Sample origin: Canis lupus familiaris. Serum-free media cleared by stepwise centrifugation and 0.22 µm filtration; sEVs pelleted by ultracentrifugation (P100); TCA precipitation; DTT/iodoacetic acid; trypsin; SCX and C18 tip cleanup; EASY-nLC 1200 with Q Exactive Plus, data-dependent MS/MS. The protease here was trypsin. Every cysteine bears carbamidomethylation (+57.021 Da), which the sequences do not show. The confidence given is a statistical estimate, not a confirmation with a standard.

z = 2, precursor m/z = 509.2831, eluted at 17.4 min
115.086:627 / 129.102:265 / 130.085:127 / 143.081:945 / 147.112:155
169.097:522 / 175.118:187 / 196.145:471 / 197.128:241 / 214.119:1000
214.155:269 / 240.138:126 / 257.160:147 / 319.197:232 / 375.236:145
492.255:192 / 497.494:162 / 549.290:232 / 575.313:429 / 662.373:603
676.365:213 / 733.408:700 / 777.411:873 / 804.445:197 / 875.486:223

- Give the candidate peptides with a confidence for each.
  {"AAAAALTETAK": 0.99}

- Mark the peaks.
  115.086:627 [a2+] / 129.102:265 [y1-H2O+] / 130.085:127 [y1-NH3+] / 143.081:945 [b2+] / 147.112:155 [y1+]
169.097:522 [n/a] / 175.118:187 [n/a] / 196.145:471 [n/a] / 197.128:241 [n/a] / 214.119:1000 [b3+]
214.155:269 [n/a] / 240.138:126 [n/a] / 257.160:147 [n/a] / 319.197:232 [y3+] / 375.236:145 [n/a]
492.255:192 [n/a] / 497.494:162 [n/a] / 549.290:232 [y5+] / 575.313:429 [n/a] / 662.373:603 [y6+]
676.365:213 [n/a] / 733.408:700 [y7+] / 777.411:873 [n/a] / 804.445:197 [y8+] / 875.486:223 [y9+]

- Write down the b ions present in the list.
  b2 and b3.

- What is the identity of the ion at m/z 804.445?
  It is y8+ at m/z 804.445: the last 8 residues (AALTETAK), charge 1+.

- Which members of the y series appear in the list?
  y1, y3, y5, y6, y7, y8 and y9.

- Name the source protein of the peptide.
  Multidrug resistance-associated protein 4 (Abcc4, B8K1W7), residues 1280 to 1290 (shared; other genes: 1).